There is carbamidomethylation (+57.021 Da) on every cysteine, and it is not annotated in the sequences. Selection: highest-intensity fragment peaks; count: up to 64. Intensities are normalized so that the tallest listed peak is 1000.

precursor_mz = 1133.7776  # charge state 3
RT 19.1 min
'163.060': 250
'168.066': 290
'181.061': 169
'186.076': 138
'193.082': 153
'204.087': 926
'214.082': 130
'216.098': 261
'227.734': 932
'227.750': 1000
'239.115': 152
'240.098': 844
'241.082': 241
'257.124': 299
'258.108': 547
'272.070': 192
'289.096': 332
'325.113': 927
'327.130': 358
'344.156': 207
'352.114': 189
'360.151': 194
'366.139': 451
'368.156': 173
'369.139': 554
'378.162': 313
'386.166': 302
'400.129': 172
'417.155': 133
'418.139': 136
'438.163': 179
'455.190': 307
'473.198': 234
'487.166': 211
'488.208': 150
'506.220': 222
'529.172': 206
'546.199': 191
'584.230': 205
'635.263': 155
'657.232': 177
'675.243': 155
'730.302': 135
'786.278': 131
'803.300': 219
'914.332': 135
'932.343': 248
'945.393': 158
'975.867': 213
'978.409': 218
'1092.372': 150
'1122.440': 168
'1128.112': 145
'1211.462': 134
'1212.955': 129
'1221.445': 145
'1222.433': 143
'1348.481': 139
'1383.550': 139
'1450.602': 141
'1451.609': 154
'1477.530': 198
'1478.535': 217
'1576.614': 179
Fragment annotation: y_2 193.082 | y_4 378.162 | y_5 506.220 | y_6 635.263 | y_9 978.409 | y_13 1450.602 | b_2 258.108 | b_5 675.243 | b_6 803.300 | b_7 932.343 | b_8 1092.372 | b_10 1348.481 | b_11 1477.530 | y_4-H2O 360.151 | y_5-H2O 488.208 | b_2-H2O 240.098 | b_2-NH3 241.082 | b_3-H2O 369.139 | b_4-H2O 529.172 | b_5-H2O 657.232 | b_6-NH3 786.278 | b_7-H2O 914.332 | p-NH3³⁺ 1128.112 | int. SQQ 344.156 | int. QQE-H2O 368.156 | int. QQE 386.166 | int. QEC-H2O 400.129 | int. CQQ 417.155 | int. QEC 418.139 | int. QQES 473.198 | int. QECQ 546.199 | y_13 iso1 1451.609 | b_11 iso1 1478.535
Possible sequences:
1. EQECQQECQQESQQESQQESQQEQQGSS, probable
Modified residues: only the fixed ones; Explained intensity: 44%; Bond coverage: 13 of 27

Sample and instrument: The sample was digested using trypsin. The experiment used HCD for fragmentation.